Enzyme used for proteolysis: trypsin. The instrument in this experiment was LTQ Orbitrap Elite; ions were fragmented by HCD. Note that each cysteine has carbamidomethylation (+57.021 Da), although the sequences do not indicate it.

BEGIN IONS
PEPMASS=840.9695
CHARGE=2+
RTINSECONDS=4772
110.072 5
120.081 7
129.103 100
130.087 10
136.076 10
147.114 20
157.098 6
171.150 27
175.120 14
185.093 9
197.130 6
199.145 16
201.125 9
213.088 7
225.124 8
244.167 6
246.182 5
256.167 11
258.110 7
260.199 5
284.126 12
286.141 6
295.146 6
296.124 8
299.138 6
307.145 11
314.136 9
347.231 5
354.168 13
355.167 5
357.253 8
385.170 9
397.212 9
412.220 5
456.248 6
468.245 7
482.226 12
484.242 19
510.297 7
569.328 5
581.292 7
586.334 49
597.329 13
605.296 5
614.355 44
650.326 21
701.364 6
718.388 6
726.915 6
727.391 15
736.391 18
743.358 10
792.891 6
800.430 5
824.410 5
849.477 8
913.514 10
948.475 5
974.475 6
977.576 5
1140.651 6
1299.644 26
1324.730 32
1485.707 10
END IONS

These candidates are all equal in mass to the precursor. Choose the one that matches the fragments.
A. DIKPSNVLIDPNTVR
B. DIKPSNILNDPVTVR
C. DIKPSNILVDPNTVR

C, which is DIKPSNILVDPNTVR. Matched fragment ions of the b and y series: 6 for A, 6 for B and 8 for C.

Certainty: 0.99
What each peak is:
- 586.334: y5
- 1324.730: y12
- 175.120: y1
- 913.514: y8
- 201.125: a2
- 1140.651: y10
- 726.915: y13^2
- 701.364: y6
- 800.430: y7